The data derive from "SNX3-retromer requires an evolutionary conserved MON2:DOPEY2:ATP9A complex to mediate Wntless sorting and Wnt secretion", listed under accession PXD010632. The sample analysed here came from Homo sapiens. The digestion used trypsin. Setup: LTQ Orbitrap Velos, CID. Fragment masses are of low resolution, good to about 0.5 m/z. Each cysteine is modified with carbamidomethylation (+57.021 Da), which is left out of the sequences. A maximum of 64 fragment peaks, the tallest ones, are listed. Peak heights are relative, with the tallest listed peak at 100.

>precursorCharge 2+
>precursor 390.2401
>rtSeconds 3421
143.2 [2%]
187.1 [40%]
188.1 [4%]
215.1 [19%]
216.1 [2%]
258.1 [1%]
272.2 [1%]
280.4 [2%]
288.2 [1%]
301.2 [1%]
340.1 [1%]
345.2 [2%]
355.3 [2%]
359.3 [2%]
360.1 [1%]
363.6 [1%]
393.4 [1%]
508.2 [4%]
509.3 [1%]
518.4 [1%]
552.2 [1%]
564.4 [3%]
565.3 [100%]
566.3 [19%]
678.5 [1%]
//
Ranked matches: {"TLGDLVR(+6.02)": "99%"}
PTMs: a heavy SILAC label on R7; Chemical formula: C27[13C]6H60N10O11; Monoisotopic mass: 778.4644 Da; Precursor error: +1.6 ppm; Bond coverage: 2 of 6; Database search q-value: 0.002; Protein match: Stalled ribosome sensor GCN1 (GCN1, Q92616)
Interpreted peaks: 565.3 is y5+, 187.1 is a2+, 566.3 is y5+ M+1, 215.1 is b2+, 508.2 is y4+, 359.3 is a4+, 509.3 is y4+ M+1